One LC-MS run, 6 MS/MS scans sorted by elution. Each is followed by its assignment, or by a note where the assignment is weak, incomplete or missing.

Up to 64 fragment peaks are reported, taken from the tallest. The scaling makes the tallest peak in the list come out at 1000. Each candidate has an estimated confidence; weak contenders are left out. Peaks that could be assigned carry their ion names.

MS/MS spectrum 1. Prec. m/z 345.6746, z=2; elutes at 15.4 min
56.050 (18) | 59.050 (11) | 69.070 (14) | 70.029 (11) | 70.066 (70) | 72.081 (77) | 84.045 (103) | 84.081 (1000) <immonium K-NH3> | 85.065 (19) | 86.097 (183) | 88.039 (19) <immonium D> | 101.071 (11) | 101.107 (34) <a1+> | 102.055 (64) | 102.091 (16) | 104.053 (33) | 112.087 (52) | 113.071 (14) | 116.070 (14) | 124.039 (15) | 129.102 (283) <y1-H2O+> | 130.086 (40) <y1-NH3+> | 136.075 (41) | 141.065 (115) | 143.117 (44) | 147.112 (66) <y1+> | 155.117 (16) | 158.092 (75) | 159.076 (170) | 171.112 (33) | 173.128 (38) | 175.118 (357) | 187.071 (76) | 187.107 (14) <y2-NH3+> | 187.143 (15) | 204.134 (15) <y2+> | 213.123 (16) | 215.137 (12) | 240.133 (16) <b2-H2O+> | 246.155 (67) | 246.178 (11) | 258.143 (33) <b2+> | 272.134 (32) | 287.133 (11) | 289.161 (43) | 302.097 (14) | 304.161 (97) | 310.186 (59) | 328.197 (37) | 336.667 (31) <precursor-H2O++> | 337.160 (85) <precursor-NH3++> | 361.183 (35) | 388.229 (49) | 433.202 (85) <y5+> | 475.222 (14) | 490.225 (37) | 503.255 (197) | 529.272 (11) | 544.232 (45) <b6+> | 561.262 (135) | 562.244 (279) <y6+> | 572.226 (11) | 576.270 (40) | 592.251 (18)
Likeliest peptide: KQ[+0.9840]GDGGK (0.70) or ISGGNDK (0.25)

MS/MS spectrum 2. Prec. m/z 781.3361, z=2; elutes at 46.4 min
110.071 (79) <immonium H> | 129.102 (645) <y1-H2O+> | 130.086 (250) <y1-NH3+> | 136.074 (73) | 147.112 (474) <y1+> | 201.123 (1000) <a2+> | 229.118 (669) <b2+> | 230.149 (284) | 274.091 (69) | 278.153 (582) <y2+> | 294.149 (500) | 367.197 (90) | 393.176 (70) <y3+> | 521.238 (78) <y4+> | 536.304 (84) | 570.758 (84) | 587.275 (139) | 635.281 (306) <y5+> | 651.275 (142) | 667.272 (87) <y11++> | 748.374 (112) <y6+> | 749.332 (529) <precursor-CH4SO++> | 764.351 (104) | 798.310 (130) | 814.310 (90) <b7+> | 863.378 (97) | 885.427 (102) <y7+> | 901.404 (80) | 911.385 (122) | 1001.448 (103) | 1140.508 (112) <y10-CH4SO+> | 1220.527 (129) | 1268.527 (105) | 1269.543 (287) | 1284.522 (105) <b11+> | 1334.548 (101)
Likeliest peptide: VEEGM[+15.9949]N[+0.9840]HINQDMK (0.90)
Share of listed intensity explained: 66%

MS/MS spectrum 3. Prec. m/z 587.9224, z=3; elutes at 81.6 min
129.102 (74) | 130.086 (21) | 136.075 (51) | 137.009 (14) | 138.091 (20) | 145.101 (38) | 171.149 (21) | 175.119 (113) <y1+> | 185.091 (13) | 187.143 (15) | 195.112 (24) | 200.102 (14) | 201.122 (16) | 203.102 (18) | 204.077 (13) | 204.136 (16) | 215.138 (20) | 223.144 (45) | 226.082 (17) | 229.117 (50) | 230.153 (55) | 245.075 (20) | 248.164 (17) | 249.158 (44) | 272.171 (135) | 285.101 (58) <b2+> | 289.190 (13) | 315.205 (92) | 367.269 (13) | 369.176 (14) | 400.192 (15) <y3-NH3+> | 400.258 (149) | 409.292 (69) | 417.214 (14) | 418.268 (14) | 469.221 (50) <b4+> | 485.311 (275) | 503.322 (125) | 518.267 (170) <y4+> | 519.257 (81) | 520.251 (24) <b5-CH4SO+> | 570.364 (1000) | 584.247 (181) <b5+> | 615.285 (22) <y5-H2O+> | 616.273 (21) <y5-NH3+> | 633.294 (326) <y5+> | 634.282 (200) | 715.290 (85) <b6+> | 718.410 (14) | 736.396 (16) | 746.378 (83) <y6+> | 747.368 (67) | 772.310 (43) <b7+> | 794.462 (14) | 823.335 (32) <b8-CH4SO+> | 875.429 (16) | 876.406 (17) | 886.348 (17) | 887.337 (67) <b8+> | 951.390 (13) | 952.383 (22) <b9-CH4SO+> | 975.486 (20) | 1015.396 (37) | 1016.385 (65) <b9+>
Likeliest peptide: HM[+15.9949]ALDMGN[+0.9840]EIDTQNR (0.90)
Share of listed intensity explained: 31%

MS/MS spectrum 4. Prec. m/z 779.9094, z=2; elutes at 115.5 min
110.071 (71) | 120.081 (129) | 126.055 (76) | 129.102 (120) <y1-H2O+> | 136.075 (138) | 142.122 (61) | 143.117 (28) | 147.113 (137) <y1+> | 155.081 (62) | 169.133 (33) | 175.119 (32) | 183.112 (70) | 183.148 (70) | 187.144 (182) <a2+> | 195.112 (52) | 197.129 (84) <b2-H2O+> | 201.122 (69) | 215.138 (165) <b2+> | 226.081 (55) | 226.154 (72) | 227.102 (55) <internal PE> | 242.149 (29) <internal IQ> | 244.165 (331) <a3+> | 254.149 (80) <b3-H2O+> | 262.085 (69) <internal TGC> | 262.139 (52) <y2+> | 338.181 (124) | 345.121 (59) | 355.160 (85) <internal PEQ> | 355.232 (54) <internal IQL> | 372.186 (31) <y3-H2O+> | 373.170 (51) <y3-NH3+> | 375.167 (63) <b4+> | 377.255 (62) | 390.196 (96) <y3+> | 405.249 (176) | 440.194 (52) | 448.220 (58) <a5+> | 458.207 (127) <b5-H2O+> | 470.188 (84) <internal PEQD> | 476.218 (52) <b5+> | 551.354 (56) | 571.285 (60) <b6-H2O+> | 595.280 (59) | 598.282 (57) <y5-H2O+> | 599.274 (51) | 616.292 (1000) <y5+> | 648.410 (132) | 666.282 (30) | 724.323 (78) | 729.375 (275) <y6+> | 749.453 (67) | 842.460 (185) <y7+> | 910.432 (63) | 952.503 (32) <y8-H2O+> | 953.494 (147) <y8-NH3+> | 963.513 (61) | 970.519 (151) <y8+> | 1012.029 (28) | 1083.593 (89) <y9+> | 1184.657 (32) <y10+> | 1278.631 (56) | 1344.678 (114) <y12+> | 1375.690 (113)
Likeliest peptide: LTGCTIQLLPEQDK (0.99)
Share of listed intensity explained: 64%

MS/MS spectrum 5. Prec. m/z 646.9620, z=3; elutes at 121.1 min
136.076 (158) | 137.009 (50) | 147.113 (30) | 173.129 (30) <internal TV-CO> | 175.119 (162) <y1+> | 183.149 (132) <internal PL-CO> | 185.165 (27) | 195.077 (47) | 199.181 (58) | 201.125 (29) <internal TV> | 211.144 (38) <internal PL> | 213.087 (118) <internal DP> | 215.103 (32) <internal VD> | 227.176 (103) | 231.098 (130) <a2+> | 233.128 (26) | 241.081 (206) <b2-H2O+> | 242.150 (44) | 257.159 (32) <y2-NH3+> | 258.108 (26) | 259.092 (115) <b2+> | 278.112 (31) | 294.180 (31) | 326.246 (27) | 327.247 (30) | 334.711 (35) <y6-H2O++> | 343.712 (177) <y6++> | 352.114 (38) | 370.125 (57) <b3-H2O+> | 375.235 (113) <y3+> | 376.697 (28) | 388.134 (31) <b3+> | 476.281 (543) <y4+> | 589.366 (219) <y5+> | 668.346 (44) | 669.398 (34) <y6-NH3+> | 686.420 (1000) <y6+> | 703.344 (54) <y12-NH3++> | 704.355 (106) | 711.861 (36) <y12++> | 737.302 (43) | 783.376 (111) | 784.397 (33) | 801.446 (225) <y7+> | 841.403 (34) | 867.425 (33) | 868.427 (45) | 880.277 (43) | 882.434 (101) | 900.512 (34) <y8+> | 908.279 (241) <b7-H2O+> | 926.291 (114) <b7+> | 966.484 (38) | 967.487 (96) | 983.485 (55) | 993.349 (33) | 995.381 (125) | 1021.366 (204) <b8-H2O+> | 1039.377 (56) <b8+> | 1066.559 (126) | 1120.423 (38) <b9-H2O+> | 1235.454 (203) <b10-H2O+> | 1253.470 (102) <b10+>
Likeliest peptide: EEEEEEELVDPLTTVR with a sodium ion in place of a proton (+21.982 Da); the site is not settled (0.90)

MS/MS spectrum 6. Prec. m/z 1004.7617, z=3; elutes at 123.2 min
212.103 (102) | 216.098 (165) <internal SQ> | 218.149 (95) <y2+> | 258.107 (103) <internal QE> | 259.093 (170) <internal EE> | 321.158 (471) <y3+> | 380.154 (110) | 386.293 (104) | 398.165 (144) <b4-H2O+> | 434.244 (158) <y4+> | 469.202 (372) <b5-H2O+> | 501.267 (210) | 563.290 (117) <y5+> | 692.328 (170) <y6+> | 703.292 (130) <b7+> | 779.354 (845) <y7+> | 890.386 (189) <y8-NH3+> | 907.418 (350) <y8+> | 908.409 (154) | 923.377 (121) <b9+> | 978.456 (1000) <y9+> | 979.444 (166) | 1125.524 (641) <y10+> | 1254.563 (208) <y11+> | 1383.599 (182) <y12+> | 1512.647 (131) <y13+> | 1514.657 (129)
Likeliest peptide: EGTQASEGYFSQSQEEEFAQSEELCAK (0.99)
Share of listed intensity explained: 86%
Organism: Macaca mulatta

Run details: Organisms in this study: Macaca mulatta and Rattus norvegicus. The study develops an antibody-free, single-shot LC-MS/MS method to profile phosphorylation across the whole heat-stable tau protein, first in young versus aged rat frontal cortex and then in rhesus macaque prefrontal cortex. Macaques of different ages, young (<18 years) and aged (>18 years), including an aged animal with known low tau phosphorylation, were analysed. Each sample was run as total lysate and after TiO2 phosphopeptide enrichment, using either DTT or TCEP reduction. Recorded for this sample: material: dorsolateral prefrontal cortex; time: 19.5 years of age; age group: aged, low tau phosphorylation; extract: heat-stable fraction, total lysate (unenriched). Proteins were cut into peptides with trypsin. Which instrument? Q Exactive.